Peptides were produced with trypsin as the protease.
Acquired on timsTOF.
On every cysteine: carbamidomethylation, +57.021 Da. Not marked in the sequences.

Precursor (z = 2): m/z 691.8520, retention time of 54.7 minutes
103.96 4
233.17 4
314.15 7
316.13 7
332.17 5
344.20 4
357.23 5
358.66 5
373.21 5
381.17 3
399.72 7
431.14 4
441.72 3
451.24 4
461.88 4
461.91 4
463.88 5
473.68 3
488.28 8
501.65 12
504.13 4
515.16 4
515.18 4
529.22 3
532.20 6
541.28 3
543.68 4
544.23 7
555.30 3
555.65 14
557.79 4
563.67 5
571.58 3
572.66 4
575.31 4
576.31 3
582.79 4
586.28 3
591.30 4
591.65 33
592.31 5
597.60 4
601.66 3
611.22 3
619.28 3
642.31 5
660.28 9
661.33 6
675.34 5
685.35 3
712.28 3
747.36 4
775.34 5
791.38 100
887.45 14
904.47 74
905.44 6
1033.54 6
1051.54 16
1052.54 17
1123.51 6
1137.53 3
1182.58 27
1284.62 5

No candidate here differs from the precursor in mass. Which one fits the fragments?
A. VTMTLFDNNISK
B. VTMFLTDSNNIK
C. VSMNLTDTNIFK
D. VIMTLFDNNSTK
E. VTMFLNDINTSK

B, i.e. VTMFLTDSNNIK.

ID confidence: 99%
Explained peaks:
| m/z | ion |
|---|---|
| 488.28 | y4 |
| 575.31 | y5 |
| 791.38 | y7 |
| 904.47 | y8 |
| 1051.54 | y9 |
| 1182.58 | y10 |
| 642.31 | y11++ |
| 332.17 | b3 |
| 592.31 | b5 |
| 1123.51 | b10 |
| 887.45 | y8-NH3 |
| 1033.54 | y9-H2O |
| 582.79 | y10-H2O++ |
| 314.15 | b3-H2O |
| 675.34 | b6-H2O |
| 1052.54 | y9 iso1 |